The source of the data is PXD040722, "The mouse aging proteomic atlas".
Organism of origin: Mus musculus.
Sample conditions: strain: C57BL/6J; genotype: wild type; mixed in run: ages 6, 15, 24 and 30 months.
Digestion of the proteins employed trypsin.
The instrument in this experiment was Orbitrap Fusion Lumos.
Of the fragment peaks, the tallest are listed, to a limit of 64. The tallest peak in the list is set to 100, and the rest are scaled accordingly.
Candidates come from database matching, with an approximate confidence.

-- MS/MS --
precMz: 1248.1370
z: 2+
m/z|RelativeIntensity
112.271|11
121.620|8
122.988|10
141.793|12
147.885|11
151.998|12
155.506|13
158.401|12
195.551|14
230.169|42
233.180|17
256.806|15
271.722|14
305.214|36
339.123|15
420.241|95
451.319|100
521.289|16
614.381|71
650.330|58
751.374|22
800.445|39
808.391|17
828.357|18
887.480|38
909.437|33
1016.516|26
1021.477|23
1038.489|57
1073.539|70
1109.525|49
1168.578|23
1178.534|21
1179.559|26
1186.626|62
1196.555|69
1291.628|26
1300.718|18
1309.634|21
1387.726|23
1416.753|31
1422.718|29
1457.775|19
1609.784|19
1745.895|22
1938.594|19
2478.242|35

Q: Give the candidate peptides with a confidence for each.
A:
- [TMTpro]-DTETGTEASILGESGEYK[TMTpro], 0.99

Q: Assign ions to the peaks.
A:
305.214: cleaved tag
420.241: b1
451.319: y1
521.289: b2
614.381: y2
650.330: b3
751.374: b4
800.445: y4
808.391: b5
887.480: y5
909.437: b6
1016.516: y6
1038.489: b7
1073.539: y7
1109.525: b8
1178.534: b9-H2O
1186.626: y8
1196.555: b9
1291.628: b10-H2O
1309.634: b10
1422.718: b11
1457.775: y11

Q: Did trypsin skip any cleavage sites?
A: There are none.

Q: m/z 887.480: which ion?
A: m/z 887.480 represents y5, namely the last 5 residues (SGEYK), charge 1+.